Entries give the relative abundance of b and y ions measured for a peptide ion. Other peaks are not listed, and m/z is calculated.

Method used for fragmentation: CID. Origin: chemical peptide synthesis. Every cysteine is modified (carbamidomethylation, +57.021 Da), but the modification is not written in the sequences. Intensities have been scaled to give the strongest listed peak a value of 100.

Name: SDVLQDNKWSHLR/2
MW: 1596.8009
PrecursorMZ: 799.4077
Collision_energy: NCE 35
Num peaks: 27
288.203 3 y2
302.135 8 b3
415.219 4 b4
425.262 6 y3
470.759 1 y7 2+
512.294 22 y4
528.273 2 y8 2+
543.277 2 b5
587.280 1 b10 2+
592.302 6 y9 2+
648.844 12 y10 2+
658.304 5 b6
698.373 100 y5
698.378 100 y11 2+
712.352 2 b12 2+
772.347 3 b7
826.468 6 y6
900.442 2 b8
940.511 26 y7
1055.538 22 y8
1086.521 9 b9
1173.553 3 b10
1183.597 15 y9
1296.681 3 y10
1310.612 3 b11
1395.749 1 y11
1423.696 6 b12

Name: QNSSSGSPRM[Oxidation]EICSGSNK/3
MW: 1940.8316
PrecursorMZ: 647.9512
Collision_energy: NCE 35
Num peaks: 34
243.109 6 b2
261.156 5 y2
326.640 3 y6 2+
330.141 3 b3
348.188 3 y3
383.182 2 y7 2+
405.209 14 y4
417.173 2 b4
451.210 14 b9 2+
492.241 27 y5
504.205 3 b5
521.221 4 y9 2+
524.727 4 b10 2+
589.249 2 b11 2+
599.271 20 y10 2+
647.798 1 y11 2+
648.258 1 b7
652.272 3 y6
691.314 20 y12 2+
719.824 100 y13 2+
725.806 2 b13 2+
745.311 4 b8
763.340 61 y14 2+
765.356 8 y7
769.322 5 b14 2+
797.833 11 b15 2+
806.856 46 y15 2+
841.349 8 b16 2+
850.372 59 y16 2+
894.399 3 y8
898.370 4 b17 2+
901.412 1 b9
907.394 8 y17 2+
1041.434 1 y9

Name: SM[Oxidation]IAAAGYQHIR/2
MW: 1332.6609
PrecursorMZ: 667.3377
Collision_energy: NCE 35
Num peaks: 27
235.075 17 b2
288.203 10 y2
348.159 21 b3
387.206 3 y6 2+
419.196 16 b4
422.725 5 y7 2+
425.262 23 y3
458.243 5 y8 2+
490.233 16 b5
493.762 12 y9 2+
523.740 6 b10 2+
550.304 44 y10 2+
553.320 27 y4
561.270 29 b6
580.282 3 b11 2+
618.292 14 b7
716.384 22 y5
773.405 100 y6
781.355 10 b8
844.442 93 y7
909.413 8 b9
915.480 80 y8
986.517 63 y9
1046.472 14 b10
1099.601 29 y10
1159.556 19 b11
1246.636 1 y11

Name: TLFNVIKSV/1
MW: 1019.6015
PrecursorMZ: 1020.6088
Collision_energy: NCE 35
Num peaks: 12
333.213 4 y3
362.207 2 b3
446.297 14 y4
476.250 7 b4
545.366 2 y5
575.319 48 b5
659.409 7 y6
688.403 49 b6
806.477 11 y7
816.498 12 b7
903.530 100 b8
919.561 1 y8

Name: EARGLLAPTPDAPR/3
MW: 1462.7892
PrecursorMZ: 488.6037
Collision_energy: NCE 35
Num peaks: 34
172.108 1 y3 2+
175.119 2 y1
201.087 3 b2
207.608 1 b4 2+
264.150 1 b5 2+
272.172 1 y2
278.148 31 y5 2+
320.692 1 b6 2+
328.672 1 y6 2+
343.209 4 y3
356.211 25 b7 2+
357.188 4 b3
377.198 100 y7 2+
404.737 8 b8 2+
412.717 5 y8 2+
414.210 9 b4
455.261 43 b9 2+
458.236 4 y4
469.259 12 y9 2+
503.788 1 b10 2+
527.294 12 b5
554.311 5 y11 2+
555.289 28 y5
561.301 2 b11 2+
596.820 2 b12 2+
632.362 10 y12 2+
640.378 13 b6
645.346 1 b13 2+
656.336 39 y6
711.415 81 b7
753.389 16 y7
824.426 1 y8
909.515 11 b9
937.510 1 y9

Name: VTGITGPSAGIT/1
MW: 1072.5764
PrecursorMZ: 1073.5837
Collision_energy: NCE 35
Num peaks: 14
361.208 1 y4
448.240 3 y5
529.298 1 b6
545.293 18 y6
602.314 19 y7
626.351 3 b7
703.362 17 y8
713.383 5 b8
784.420 23 b9
816.446 2 y9
841.441 18 b10
873.468 17 y10
954.525 100 b11
974.515 3 y11

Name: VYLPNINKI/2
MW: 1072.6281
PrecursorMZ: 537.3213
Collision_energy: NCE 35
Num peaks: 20
244.166 1 y4 2+
260.197 3 y2
263.139 58 b2
301.187 1 y5 2+
349.713 3 y6 2+
374.240 6 y3
376.223 36 b3
406.255 22 y7 2+
471.774 12 b8 2+
473.276 1 b4
487.324 3 y4
487.787 3 y8 2+
587.319 1 b5
601.367 1 y5
698.420 100 y6
700.403 8 b6
811.504 54 y7
814.446 6 b7
942.541 5 b8
974.567 2 y8

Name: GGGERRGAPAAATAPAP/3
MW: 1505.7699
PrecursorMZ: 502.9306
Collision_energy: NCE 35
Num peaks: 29
172.072 1 b3
187.108 1 y2
229.111 1 b5 2+
284.160 6 y3
301.114 1 b4
307.162 1 b6 2+
335.673 1 b7 2+
355.198 1 y4
371.191 1 b8 2+
455.236 1 b10 2+
456.245 1 y5
457.215 1 b5
490.755 1 b11 2+
526.273 1 b12 2+
527.282 1 y6
576.797 1 b13 2+
598.320 1 y7
612.316 24 b14 2+
660.842 2 b15 2+
668.360 1 y14 2+
670.338 1 b7
696.361 96 b16 2+
696.871 100 y15 2+
725.381 1 y16 2+
741.375 1 b8
766.409 1 y9
837.446 1 y10
838.428 1 b9
894.468 1 y11

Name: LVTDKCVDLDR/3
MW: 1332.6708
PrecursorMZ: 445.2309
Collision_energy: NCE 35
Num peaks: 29
175.119 2 y1
202.119 1 y3 2+
213.160 9 b2
259.632 1 y4 2+
279.168 1 b5 2+
290.146 1 y2
309.166 1 y5 2+
314.207 1 b3
359.184 1 b6 2+
389.182 1 y6 2+
403.230 3 y3
408.718 2 b7 2+
429.234 1 b4
453.229 1 y7 2+
466.231 1 b8 2+
510.743 2 y8 2+
518.257 3 y4
522.773 1 b9 2+
557.329 1 b5
561.266 100 y9 2+
580.287 1 b10 2+
610.801 2 y10 2+
617.325 1 y5
717.360 1 b6
777.356 1 y6
816.428 1 b7
905.451 1 y7
931.455 1 b8
1044.539 1 b9

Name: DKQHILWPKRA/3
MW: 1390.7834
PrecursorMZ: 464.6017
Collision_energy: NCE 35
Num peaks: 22
236.156 23 y4 2+
244.129 12 b2
246.156 5 y2
255.127 6 b4 2+
311.669 12 b5 2+
329.195 24 y5 2+
368.211 25 b6 2+
372.188 11 b3
374.251 11 y3
385.737 25 y6 2+
442.279 36 y7 2+
471.304 100 y4
509.247 26 b4
510.809 80 y8 2+
574.838 57 y9 2+
622.331 20 b5
657.383 54 y5
735.415 12 b6
770.467 25 y6
883.551 5 y7
921.494 6 b7
1020.610 1 y8

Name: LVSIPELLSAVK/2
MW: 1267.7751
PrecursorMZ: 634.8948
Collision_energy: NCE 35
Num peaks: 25
213.160 9 b2
246.181 1 y2
300.192 5 b3
317.218 1 y3
380.234 1 y7 2+
404.250 4 y4
413.276 9 b4
428.761 6 y8 2+
485.303 1 y9 2+
510.329 1 b5
517.334 2 y5
528.819 1 y10 2+
578.353 1 y11 2+
630.419 1 y6
639.371 1 b6
752.455 1 b7
759.461 1 y7
856.514 100 y8
865.539 1 b8
952.571 1 b9
969.598 3 y9
1023.608 1 b10
1056.630 47 y10
1122.677 2 b11
1155.698 1 y11

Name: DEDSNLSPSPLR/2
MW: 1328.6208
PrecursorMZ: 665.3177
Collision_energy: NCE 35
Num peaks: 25
245.077 3 b2
288.203 1 y2
360.104 4 b3
385.232 12 y7 2+
385.256 12 y3
442.253 1 y8 2+
447.136 4 b4
472.288 4 y4
485.769 1 y9 2+
543.283 7 y10 2+
561.179 5 b5
569.341 94 y5
607.804 5 y11 2+
656.373 100 y6
674.263 26 b6
761.295 35 b7
769.457 15 y7
858.348 1 b8
883.500 7 y8
945.380 5 b9
970.532 5 y9
1042.432 1 b10
1085.559 6 y10
1155.516 3 b11
1214.601 1 y11

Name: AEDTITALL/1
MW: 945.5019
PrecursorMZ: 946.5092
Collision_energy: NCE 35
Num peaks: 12
316.114 1 b3
316.223 1 y3
417.162 2 b4
417.271 2 y4
530.246 6 b5
530.355 6 y5
631.293 5 b6
631.403 5 y6
702.330 42 b7
746.429 1 y7
815.415 100 b8
875.472 1 y8